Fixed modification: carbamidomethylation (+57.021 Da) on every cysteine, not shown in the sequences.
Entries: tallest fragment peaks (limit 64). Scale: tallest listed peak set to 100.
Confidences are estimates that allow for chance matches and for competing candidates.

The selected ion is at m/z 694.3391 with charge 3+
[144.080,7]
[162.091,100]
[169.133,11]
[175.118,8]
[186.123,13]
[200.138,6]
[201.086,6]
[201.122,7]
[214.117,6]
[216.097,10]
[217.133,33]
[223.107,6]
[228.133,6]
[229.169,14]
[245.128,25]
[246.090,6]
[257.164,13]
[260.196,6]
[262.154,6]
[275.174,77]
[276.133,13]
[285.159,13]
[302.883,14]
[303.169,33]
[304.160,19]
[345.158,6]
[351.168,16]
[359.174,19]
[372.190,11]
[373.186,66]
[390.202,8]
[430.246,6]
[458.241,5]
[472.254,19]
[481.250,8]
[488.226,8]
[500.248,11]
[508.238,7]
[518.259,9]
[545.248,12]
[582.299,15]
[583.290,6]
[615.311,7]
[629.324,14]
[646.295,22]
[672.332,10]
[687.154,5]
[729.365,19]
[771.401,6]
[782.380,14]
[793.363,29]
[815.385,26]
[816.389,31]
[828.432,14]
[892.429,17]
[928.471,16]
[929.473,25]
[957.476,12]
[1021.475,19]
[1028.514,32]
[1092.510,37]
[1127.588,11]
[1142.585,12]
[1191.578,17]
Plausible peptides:
#1 (+42.01)-FLSQPFQVAEVFTGHM(+15.99)GK, probability 85%
PTMs: acetylation on the N-terminus and oxidation on M16 | Molecular formula: C96H141N23O27S | Calculated mass: 2080.0088 Da | Cleavages seen: 13 of 17 | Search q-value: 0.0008 | Protein: ATP synthase F(1) complex catalytic subunit beta, mitochondrial (Atp5f1b, P56480) | Position in protein: 463-480 | Organism: Mus musculus | Measured neutral mass: 2079.995 Da
Peak annotations: 351.168 y_3, 488.226 y_4, 545.248 y_5, 646.295 y_6, 793.363 y_7, 892.429 y_8, 1021.475 y_9, 1092.510 y_10, 1191.578 y_11, 782.380 y_14++, 303.169 b_2, 390.202 b_3, 518.259 b_4, 615.311 b_5, 186.123 y_2-H2O, 481.250 y_5-CH4SO, 582.299 y_6-CH4SO, 729.365 y_7-CH4SO, 828.432 y_8-CH4SO, 957.476 y_9-CH4SO, 1028.514 y_10-CH4SO, 285.159 b_2-H2O, 372.190 b_3-H2O, 500.248 b_4-H2O, 162.091 a_1, 275.174 a_2, 200.138 QV-CO internal, 201.086 AE internal, 201.122 LS internal, 216.097 SQ internal, 217.133 PF-CO internal, 228.133 QV internal, 245.128 PF internal, 276.133 FQ internal, 373.186 QPF internal, 472.254 PFQV internal, 672.332 PFQVAE internal

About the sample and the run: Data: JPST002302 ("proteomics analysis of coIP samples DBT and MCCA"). The material is from Mus musculus. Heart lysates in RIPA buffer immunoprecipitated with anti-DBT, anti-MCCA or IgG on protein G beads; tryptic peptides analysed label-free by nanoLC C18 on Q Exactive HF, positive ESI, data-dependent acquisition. Sample conditions: treatment: anti-DBT antibody pull-down. Digestion: trypsin. MS2 fragmentation method: HCD.